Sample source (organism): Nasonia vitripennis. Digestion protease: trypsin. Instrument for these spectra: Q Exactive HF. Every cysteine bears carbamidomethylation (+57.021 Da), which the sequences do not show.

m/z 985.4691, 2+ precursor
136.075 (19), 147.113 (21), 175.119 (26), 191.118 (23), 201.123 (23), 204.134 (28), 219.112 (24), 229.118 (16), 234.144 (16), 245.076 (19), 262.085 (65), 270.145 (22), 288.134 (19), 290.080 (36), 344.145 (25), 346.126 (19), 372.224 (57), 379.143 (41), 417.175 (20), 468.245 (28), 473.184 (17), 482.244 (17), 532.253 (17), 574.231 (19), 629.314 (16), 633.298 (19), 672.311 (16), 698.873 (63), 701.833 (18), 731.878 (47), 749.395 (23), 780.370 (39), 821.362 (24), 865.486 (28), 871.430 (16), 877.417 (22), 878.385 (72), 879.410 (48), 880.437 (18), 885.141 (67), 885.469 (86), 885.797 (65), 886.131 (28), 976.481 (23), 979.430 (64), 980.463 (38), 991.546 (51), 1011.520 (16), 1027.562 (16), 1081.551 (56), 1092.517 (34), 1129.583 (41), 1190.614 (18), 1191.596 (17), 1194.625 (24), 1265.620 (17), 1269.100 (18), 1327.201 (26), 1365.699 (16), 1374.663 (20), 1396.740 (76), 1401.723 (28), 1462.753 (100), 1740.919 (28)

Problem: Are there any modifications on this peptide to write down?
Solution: None to report.

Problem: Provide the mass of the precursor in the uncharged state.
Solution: From (m/z − 1.00728) × 2 we get 1968.924 Da.

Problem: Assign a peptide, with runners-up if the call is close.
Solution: AFCEPGNITDNGLLSFSK
Estimated probability: 0.99

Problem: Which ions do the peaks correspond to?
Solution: y1 at 147.113, y2 at 234.144, y4 at 468.245, y10 at 1081.551, y11 at 1194.625, y13 at 1365.699, y14 at 1462.753, y14++ at 731.878, b2 at 219.112, b3 at 379.143, y9-NH3++ at 482.244, a2 at 191.118

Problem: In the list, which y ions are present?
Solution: y1, y2, y4, y10, y11, y13 and y14.

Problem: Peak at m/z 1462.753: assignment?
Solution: What appears at m/z 1462.753 is y14, namely the last 14 residues (PGNITDNGLLSFSK), charge 1+.

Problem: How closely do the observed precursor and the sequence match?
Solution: The calculated value is m/z 985.4698, and the resulting error is -0.8 ppm.